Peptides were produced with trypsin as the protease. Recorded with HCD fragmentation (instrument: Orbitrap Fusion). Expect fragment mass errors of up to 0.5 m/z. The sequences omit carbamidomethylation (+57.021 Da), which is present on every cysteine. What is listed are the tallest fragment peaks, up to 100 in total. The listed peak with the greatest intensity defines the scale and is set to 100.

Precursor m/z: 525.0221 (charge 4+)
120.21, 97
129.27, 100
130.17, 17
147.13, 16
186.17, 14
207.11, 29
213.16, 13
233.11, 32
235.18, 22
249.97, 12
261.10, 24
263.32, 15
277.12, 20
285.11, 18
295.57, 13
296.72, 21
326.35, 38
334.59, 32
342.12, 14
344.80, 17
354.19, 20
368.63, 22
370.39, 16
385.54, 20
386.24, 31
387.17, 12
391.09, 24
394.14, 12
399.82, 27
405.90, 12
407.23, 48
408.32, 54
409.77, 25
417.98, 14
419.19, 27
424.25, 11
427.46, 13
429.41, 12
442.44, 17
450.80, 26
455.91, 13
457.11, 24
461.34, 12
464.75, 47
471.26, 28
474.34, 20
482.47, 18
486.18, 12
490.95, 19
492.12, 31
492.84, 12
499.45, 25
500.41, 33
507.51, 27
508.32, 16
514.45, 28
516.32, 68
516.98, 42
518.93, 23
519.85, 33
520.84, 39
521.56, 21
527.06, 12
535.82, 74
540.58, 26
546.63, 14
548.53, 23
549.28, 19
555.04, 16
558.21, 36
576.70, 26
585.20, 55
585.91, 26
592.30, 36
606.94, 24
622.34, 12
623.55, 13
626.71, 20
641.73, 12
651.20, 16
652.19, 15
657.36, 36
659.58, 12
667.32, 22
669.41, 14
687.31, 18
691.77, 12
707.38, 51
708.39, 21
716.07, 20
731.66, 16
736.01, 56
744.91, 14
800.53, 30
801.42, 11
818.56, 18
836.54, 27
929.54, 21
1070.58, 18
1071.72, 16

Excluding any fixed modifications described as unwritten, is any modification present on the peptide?
No, nothing to report.

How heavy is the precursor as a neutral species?
Taking the proton mass 1.00728 off the m/z and then multiplying by 4 gives 2096.059 Da.

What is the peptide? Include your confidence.
KSISHDFLVSFEDGKPYK (confident)

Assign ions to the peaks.
imm F = 120.21 | y1 = 147.13 | b5^2 = 277.12 | b6^2 = 334.59 | y3 = 407.23 | b7^2 = 408.32 | b9^2 = 514.45 | p-18^4 = 520.84 | y9^2 = 535.82 | b10^2 = 558.21 | y10^2 = 585.20 | y5 = 592.30 | y17^3 = 657.36 | y6 = 707.38 | y6 M+1 = 708.39 | y7 = 836.54 | y9 = 1070.58

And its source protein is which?
MucR family transcriptional regulator (BK022_13620, A0A1S1P548), residues 71 to 88.